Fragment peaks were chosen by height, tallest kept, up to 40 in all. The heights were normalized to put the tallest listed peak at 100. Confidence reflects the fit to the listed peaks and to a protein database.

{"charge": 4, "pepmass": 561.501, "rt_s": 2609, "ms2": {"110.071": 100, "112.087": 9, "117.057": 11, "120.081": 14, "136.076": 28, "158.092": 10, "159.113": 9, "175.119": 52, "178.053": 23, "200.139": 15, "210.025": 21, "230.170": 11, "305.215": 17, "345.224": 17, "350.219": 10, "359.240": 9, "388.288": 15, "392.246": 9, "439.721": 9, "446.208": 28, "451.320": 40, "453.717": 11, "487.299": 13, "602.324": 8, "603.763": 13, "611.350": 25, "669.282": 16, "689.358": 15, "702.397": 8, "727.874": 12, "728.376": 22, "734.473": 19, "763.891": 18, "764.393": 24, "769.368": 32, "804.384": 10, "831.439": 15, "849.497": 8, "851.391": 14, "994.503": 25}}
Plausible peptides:
  [+304.2071]-GYEDHMAEDC[+57.0215]RDDIGR	90%
Modifications: a TMTpro tag on the N-terminus and carbamidomethylation on C10
Molecular formula: C84[13C]7H140N26[15N]2O34S2
Calculated mass: 2241.9704 Da
Cleavages seen: 6 of 15
Observed mass: 2241.975 Da
Specificity: one end was not made by the enzyme
Residues whose order the peaks leave open: G1-D4, A7-D9, C10-D13, I14-G15
Peak annotations: 175.119 is y(1) | 345.224 is y(3) | 446.208 is y(7)++ | 603.763 is y(10)++ | 669.282 is y(11)++ | 769.368 is b(4) | 453.717 is b(5)++ | 158.092 is y(1)-NH3 | 110.071 is imm(H) | 112.087 is imm(R-NH3) | 136.076 is imm(Y) | 305.215 is cleaved tag

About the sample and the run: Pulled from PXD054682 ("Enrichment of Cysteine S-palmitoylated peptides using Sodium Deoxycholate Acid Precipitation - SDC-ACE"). The study's record names Acyrthosiphon pisum and Mus musculus. Sample details: material: tissue membrane protein fraction (pooled TMT mix of six tissues); tmt channels: kidney, heart, brain, liver, brown adipose tissue, white adipose tissue (2 replicates each), tissue mixture; extract: SDC-ACE enriched de-palmitoylated peptides; method: TMTpro labelling, high pH RP fractionation, Orbitrap Exploris 480, HCD; fraction: high pH fraction 04. Cleavage enzyme: trypsin. Spectra were acquired by HCD fragmentation.